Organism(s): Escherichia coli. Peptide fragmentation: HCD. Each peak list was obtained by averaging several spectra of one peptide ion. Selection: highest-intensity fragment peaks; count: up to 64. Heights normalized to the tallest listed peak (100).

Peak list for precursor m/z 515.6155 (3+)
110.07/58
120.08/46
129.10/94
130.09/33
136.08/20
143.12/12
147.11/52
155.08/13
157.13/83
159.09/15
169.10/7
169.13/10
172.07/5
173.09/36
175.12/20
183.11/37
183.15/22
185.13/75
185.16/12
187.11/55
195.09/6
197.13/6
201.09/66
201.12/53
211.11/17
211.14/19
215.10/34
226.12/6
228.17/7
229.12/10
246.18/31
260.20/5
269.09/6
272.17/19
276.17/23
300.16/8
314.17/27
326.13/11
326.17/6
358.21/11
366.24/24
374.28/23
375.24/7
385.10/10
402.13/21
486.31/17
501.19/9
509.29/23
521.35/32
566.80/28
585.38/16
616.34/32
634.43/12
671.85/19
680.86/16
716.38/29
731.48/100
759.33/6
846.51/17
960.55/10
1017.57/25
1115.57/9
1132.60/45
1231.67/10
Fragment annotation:
mz,ion
120.08,imm. F
129.10,y1-H2O
130.09,y1-NH3
147.11,y1
157.13,a2
172.07,internal-GN
173.09,internal-AE-CO
183.15,internal-PL-CO
185.13,b2
187.11,internal-VD-CO
201.09,internal-AE
201.12,internal-EV-CO
211.11,internal-EV-H2O
211.14,internal-PL
215.10,internal-VD
228.17,y2-H2O
229.12,internal-EV
246.18,y2
276.17,internal-FK
300.16,internal-AEV
314.17,b3
326.17,internal-DPL
358.21,internal-PLF
366.24,y6++
374.28,y3
375.24,internal-FKV
402.13,internal-DGND
486.31,internal-PLFK
509.29,y9++
521.35,y4
566.80,y10++
585.38,internal-PLFKV
616.34,y11++
634.43,y5
671.85,y12-H2O++
680.86,y12++
716.38,y13++
731.48,y6
846.51,y7
960.55,y8
1017.57,y9
1115.57,y10-NH3
1132.60,y10
1231.67,y11
Putative peptide: IAEVDGNDPLFKVK (99%)
Matched intensity: 82% | Backbone bonds with an ion: 13 of 13 | Residues the ladder does not order: none